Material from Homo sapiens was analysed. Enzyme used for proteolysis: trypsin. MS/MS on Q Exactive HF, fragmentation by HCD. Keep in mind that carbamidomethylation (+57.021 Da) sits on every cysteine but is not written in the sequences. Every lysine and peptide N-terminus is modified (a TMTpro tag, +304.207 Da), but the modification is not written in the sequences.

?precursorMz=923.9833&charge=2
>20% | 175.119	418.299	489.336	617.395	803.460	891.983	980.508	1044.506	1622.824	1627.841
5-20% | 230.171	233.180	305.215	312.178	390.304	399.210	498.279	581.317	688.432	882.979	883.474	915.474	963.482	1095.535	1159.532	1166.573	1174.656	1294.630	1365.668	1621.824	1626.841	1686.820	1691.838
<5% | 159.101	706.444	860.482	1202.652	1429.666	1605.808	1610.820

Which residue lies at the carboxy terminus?
R, arginine.

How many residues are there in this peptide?
Peptide length = 14 residues.

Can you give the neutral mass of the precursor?
The expression (m/z − 1.00728) × 2 evaluates to 1845.952 Da.

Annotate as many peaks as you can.
175.119 [y1 +R], 312.178 [y2 +H], 399.210 [y3 +S], 498.279 [y4 +V], 1044.506 [y9], 1159.532 [y10 +N(deam)], 1429.666 [y13 +AQA], 418.299 [b1 +L], 489.336 [b2 +A], 617.395 [b3 +Q], 688.432 [b4 +A], 803.460 [b5 +N(deam)], 860.482 [b6 +G], 1202.652 [b9 +WGV], 581.317 [y5-CH4SO], 980.508 [y9-CH4SO], 1095.535 [y10-CH4SO], 1166.573 [y11-CH4SO], 1294.630 [y12-CH4SO], 1365.668 [y13-CH4SO], 390.304 [a1], 1174.656 [a9], 891.983 [prec-CH4SO²⁺], 915.474 [prec-NH3²⁺], 305.215 [tag ion]

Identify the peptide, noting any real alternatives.
LAQAN(deam)GWGVM(ox)VSHR
Confidence: 99%
Other candidates: none close

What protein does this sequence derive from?
Alpha-enolase (ENO1, P06733), residues 359 to 372.